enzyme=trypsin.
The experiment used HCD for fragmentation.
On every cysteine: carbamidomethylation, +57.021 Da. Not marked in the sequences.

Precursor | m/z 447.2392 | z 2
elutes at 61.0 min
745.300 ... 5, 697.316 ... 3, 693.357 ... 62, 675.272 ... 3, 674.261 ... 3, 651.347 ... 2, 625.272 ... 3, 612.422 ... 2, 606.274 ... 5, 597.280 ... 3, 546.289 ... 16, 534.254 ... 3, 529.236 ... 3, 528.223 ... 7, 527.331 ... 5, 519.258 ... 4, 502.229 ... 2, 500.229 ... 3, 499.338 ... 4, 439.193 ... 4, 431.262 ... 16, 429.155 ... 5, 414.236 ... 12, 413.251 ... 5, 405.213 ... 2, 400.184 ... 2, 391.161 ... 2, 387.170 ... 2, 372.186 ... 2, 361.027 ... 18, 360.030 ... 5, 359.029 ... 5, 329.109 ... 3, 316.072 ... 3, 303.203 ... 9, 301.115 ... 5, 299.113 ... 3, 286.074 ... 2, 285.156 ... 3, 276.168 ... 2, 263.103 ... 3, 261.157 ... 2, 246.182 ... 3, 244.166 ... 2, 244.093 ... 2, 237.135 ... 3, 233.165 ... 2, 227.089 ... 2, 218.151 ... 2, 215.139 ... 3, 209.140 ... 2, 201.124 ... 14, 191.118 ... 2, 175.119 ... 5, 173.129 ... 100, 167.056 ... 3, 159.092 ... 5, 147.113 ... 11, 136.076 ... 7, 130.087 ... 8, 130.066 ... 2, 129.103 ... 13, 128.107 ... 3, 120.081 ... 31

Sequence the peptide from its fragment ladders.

Taking the precursor at m/z 447.2392 with its charge of 2+, we get a neutral mass of 892.464 Da.

y ions, from the C-terminus, starting at water plus a proton (19.018):
y1 147.113: +128.095 = K
y2 246.182: +99.069 = V
y3 303.203: +57.021 = G
y4 431.262: +128.059 = Q
y5 546.289: +115.027 = D
y6 693.357: +147.068 = F
Last y ion to whole peptide (MH+): 200.11 = a gap that fits L/I + S, or T + V (order open)

Result: <200.11>FDQGVK, incomplete where a mass is shown.

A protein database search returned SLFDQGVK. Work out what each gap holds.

SL weighs 200.116, for the gap of 200.11.
Its calculated mass is 892.465 Da, and the precursor gives 892.464.

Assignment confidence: almost certain, 99%
Labelled peaks: a2 = 173.129, y6 = 693.357, immonium F = 120.081, y5 = 546.289, y4 = 431.262, b2 = 201.124, y1-H2O = 129.103, y4-NH3 = 414.236, y1 = 147.113, y3 = 303.203, y1-NH3 = 130.087, y4-H2O = 413.251, int. DQG = 301.115, int. QGV = 285.156, int. FD = 263.103, y2 = 246.182, int. DQ = 244.093, int. FDQ = 391.161, int. DQGV = 400.184